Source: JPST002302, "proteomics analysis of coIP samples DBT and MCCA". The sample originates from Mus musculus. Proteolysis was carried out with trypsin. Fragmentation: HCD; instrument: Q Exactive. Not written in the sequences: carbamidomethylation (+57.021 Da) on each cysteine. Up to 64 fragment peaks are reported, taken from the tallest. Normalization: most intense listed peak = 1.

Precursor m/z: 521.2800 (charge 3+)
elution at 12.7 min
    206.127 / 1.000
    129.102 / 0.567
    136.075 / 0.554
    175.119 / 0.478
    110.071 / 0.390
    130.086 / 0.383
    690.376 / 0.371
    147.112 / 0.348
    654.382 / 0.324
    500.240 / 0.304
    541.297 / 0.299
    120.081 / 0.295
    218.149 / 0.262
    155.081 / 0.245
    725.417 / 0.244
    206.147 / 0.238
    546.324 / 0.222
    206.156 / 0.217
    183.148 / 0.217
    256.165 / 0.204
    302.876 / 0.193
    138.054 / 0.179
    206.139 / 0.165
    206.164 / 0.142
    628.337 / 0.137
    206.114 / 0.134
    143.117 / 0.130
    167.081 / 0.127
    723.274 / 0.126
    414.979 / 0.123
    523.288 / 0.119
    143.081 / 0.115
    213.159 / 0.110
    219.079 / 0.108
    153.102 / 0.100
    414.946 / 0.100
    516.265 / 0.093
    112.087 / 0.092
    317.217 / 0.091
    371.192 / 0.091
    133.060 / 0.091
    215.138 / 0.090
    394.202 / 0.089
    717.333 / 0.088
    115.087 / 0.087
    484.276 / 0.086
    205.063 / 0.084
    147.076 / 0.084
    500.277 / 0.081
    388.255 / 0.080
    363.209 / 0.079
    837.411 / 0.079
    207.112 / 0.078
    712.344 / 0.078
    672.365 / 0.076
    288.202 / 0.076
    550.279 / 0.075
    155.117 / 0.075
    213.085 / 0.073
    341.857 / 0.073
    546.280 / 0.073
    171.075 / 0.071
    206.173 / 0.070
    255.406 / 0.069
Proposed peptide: [Delta:H(2)C(2)]-KSEIGIAM[Oxidation]GSGTAVAK - 0.80; something else - 0.20
Precursor neutral mass: 1560.818 Da
What each peak is: {"129.102": "y1-H2O+", "130.086": "y1-NH3+", "147.112": "y1+", "155.117": "b1+", "218.149": "y2+", "317.217": "y3+", "363.209": "b7++", "371.192": "b3+", "388.255": "y4+", "484.276": "b4+", "500.240": "b10-NH3++", "523.288": "b5-H2O+", "541.297": "b5+", "546.324": "y6+", "654.382": "b6+", "672.365": "y8-H2O+", "690.376": "y8+", "725.417": "b7+", "837.411": "y9+"}